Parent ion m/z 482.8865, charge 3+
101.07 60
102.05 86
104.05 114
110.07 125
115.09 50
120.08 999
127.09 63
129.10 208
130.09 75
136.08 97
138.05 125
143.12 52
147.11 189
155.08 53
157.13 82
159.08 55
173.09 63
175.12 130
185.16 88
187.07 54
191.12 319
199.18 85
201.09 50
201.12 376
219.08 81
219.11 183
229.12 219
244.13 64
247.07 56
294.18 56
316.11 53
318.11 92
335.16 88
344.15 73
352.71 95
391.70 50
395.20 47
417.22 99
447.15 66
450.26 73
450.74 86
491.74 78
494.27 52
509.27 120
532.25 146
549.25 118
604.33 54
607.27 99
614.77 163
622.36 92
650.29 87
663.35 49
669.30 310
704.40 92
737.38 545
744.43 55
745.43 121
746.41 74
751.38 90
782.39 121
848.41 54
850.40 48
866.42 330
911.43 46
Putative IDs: {"FAMDAEIHDGNAR": 0.99}
Modifications: none
Monoisotopic mass: 1445.6358 Da
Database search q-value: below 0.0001
Measured neutral mass: 1445.638 Da
Matched peaks:
101.07 60 none
102.05 86 imm. E
104.05 114 imm. M
110.07 125 imm. H
115.09 50 none
120.08 999 imm. F
127.09 63 none
129.10 208 none
130.09 75 none
136.08 97 none
138.05 125 none
143.12 52 none
147.11 189 none
155.08 53 none
157.13 82 none
159.08 55 none
173.09 63 none
175.12 130 y1
185.16 88 none
187.07 54 none
191.12 319 a2
199.18 85 none
201.09 50 none
201.12 376 none
219.08 81 none
219.11 183 b2
229.12 219 none
244.13 64 none
247.07 56 none
294.18 56 none
316.11 53 int DAE
318.11 92 int AMD
335.16 88 y6^2
344.15 73 none
352.71 95 none
391.70 50 y7^2
395.20 47 none
417.22 99 y4
447.15 66 none
450.26 73 none
450.74 86 none
491.74 78 y9^2
494.27 52 none
509.27 120 none
532.25 146 y5
549.25 118 y10^2
604.33 54 none
607.27 99 none
614.77 163 y11^2
622.36 92 none
650.29 87 y12^2
663.35 49 none
669.30 310 y6
704.40 92 none
737.38 545 none
744.43 55 none
745.43 121 none
746.41 74 none
751.38 90 none
782.39 121 y7
848.41 54 none
850.40 48 none
866.42 330 none
911.43 46 y8

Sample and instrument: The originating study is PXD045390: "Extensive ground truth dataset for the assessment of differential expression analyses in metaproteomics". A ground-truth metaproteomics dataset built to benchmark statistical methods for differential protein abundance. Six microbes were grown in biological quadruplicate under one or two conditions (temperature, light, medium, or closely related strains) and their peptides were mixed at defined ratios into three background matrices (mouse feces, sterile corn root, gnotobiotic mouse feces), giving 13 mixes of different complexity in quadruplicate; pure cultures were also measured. Proteins were subjected to digestion with trypsin. Instrument used: Orbitrap Exploris 480. Fragmentation used: HCD.